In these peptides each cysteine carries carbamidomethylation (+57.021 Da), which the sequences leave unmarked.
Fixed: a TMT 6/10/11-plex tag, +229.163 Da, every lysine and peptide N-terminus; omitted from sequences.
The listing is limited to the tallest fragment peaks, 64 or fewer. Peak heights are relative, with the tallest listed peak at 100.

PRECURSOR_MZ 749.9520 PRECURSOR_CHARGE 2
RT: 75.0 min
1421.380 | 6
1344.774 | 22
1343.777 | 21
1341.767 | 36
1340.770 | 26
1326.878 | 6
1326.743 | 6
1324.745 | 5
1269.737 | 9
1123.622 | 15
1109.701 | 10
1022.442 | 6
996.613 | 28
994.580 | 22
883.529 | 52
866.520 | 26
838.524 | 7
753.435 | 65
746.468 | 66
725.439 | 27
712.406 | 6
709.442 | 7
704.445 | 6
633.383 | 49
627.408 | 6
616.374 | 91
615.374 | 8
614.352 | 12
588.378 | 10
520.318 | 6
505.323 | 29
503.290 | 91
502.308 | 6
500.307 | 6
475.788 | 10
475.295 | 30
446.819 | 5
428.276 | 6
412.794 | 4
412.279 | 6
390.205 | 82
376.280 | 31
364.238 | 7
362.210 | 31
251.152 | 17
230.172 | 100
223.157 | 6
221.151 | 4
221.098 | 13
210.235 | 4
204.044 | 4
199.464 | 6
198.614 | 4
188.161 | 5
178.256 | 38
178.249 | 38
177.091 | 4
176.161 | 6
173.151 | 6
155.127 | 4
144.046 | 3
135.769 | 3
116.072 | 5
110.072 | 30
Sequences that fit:
#1 CILHLQEK (confidence 0.99)
Chemical formula: C61[13C]8H117N15[15N]2O17S; Calculated monoisotopic mass: 1497.8743 Da; Precursor error: +10.1 ppm; Precursor neutral mass: 1497.889 Da; Order not shown by the fragments: none
Assignments: {"110.072": "immonium H", "223.157": "LH-28 internal", "230.172": "intact tag", "251.152": "LH internal", "362.210": "a1", "364.238": "ILH internal", "376.280": "y1", "390.205": "b1", "475.295": "a2", "503.290": "b2", "505.323": "y2", "588.378": "a3", "615.374": "y3-18", "616.374": "b3", "633.383": "y3", "725.439": "a4", "746.468": "y4", "753.435": "b4", "838.524": "a5", "866.520": "b5", "883.529": "y5", "994.580": "b6", "996.613": "y6", "1109.701": "y7", "1123.622": "b7"}

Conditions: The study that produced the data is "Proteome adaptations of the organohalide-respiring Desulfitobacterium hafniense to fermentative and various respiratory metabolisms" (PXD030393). The sample was sourced from Desulfitobacterium hafniense DCB-2. Experimental condition: strain: DCB-2; material: cells; extract: OFF-Gel peptide fraction; fraction: 09. Peptides were produced with trypsin as the protease. Spectra were recorded on Orbitrap Fusion Lumos using HCD fragmentation.